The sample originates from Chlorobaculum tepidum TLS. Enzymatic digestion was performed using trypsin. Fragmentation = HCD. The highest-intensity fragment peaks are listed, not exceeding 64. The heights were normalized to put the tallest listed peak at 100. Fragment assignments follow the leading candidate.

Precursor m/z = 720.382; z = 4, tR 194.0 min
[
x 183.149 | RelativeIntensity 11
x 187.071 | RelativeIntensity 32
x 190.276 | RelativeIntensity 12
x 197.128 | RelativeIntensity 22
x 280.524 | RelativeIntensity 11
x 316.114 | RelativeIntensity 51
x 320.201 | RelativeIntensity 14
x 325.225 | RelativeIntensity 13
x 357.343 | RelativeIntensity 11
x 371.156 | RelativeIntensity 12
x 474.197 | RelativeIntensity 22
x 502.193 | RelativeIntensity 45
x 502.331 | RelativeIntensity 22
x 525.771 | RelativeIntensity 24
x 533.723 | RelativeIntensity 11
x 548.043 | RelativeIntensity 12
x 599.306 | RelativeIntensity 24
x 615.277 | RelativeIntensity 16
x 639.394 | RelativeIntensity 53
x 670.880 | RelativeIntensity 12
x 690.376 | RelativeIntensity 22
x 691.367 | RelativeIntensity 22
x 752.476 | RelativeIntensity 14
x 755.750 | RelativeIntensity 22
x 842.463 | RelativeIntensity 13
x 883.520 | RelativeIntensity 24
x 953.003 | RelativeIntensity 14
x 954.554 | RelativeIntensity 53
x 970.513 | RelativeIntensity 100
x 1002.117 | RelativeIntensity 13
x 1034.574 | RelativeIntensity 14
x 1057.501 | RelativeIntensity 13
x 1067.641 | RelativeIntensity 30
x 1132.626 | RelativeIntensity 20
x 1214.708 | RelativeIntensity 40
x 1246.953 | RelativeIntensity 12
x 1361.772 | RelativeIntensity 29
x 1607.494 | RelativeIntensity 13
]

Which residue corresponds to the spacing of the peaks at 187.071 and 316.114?
Gap of 129.043 observed, consistent with residue mass 129.043 for glutamate (E).

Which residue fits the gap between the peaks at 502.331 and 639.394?
The spacing of 137.063 matches histidine (H), whose residue mass is 137.059.

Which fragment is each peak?
970.51 y17^2; 639.39 y5; 954.55 y8; 316.11 b3; 502.19 b4; 1214.71 y10; 187.07 b2; 1067.64 y9; 1361.77 y11; 883.52 y7; 474.20 a4; 197.13 int PV; 502.33 y4; 1132.63 y20^2; 615.28 b5; 752.48 y6; 320.20 y5^2; 325.23 int PVK; 371.16 int PGTD

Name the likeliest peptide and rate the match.
ADEWIPVKPGTDHAFFLAMLHTLLR
Certainty: firm

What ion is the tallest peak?
The peak at m/z 970.513 is y17^2: the last 17 residues (PGTDHAFFLAMLHTLLR), charge 2+.

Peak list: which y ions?
y4, y5, y6, y7, y8, y9, y10, y11, y17 and y20.